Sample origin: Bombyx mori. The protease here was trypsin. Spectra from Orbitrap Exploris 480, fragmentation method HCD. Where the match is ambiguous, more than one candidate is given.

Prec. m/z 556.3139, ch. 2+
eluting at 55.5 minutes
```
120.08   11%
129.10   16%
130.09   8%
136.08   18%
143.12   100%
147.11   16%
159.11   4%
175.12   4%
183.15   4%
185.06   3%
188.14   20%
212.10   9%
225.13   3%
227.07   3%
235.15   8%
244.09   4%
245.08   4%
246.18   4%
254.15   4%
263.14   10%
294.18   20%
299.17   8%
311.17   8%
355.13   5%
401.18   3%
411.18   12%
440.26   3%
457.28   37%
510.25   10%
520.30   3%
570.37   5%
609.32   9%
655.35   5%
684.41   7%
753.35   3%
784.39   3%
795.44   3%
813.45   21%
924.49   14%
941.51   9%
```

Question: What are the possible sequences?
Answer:
  [+57.0215]-LQENLPNVK | 0.90

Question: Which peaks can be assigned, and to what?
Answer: y1 147.11, y2 246.18, y4 457.28, y5 570.37, y6 684.41, y7 813.45, y8 941.51, b2 299.17, b5 655.35, y1-H2O 129.10, y1-NH3 130.09, y7-H2O 795.44, y8-NH3 924.49, a1 143.12, PN internal 212.10, EN internal 244.09, PNV internal 311.17

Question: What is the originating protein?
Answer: Egg-specific protein (693022, Q17219), residues 513 to 521.

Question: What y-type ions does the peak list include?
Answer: y1, y2, y4, y5, y6, y7 and y8.

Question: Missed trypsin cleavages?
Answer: None.